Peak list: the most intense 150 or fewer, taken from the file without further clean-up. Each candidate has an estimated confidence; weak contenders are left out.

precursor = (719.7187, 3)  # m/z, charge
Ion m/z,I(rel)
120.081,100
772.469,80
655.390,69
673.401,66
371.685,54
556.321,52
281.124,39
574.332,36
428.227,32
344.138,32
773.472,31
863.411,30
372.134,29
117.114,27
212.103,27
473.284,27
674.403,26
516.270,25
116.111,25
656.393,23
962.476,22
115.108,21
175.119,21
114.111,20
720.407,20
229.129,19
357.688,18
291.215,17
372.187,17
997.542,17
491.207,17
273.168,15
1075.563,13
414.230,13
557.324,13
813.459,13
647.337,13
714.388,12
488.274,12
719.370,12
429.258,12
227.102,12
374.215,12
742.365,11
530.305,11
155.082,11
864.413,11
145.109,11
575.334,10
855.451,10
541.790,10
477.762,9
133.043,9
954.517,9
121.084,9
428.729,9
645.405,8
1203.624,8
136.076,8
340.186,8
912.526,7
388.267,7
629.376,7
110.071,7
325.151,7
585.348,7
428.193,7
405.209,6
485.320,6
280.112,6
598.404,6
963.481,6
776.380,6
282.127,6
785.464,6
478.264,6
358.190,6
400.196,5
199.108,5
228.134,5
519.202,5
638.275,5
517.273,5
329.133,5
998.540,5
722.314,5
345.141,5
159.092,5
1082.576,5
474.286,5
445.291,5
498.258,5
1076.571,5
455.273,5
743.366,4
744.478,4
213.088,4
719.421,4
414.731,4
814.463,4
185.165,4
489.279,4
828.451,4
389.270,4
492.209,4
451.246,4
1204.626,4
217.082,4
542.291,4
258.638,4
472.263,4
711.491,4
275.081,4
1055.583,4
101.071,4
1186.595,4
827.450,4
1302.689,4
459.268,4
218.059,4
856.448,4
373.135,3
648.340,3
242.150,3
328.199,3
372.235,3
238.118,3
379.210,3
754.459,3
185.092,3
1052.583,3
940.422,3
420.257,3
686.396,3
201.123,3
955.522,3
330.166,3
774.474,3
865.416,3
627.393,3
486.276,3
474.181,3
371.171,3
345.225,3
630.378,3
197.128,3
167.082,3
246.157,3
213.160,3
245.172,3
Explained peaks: {"101.071": "imm(Q)", "110.071": "imm(H)", "114.111": "reporter ion", "115.108": "reporter ion", "116.111": "reporter ion", "117.114": "reporter ion", "120.081": "imm(F)", "121.084": "imm(F) isotope", "145.109": "cleaved tag", "175.119": "y1", "258.638": "b3++", "330.166": "int. SEL", "340.186": "int. PEI", "371.685": "b5++", "372.187": "b5++ isotope", "379.210": "b2", "405.209": "y3", "428.227": "b6++", "428.729": "b6++ isotope", "477.762": "b7++", "478.264": "b7++ isotope", "488.274": "a3", "489.279": "a3 isotope", "498.258": "b3-H2O", "516.270": "b3", "517.273": "b3 isotope", "541.790": "b8++", "542.291": "b8++ isotope", "647.337": "y5", "648.340": "y5 isotope", "742.365": "b5", "743.366": "b5 isotope", "776.380": "y6", "827.450": "a6", "855.451": "b6", "856.448": "b6 isotope", "863.411": "y7", "864.413": "y7 isotope", "865.416": "y7 2nd isotope", "954.517": "b7", "955.522": "b7 isotope", "962.476": "y8", "963.481": "y8 isotope", "1075.563": "y9", "1076.571": "y9 isotope", "1082.576": "b8", "1186.595": "y10-NH3", "1203.624": "y10", "1204.626": "y10 isotope", "1302.689": "y11"}
Plausible peptides: {"[iTRAQ4plex]-FSHPEIVQLVSELETER": "fairly confident"}
Molecular formula: C93[13C]3H153N24[15N]O31
Monoisotopic mass: 2156.1235 Da
Bonds covered: 12 of 16
Protein: 5'-deoxynucleotidase HDDC2 (Hddc2, Q3SXD3)
Position in protein: 170-186
Taxon: Mus musculus
Neutral mass: 2156.134 Da

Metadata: The material is from Mus musculus. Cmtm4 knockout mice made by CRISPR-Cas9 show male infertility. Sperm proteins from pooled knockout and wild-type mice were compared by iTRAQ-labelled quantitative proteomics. The sample: material: sperm; itraq mix: Cmtm4 knockout and wild type. Digestion of the proteins employed trypsin. MS/MS acquired on Q Exactive.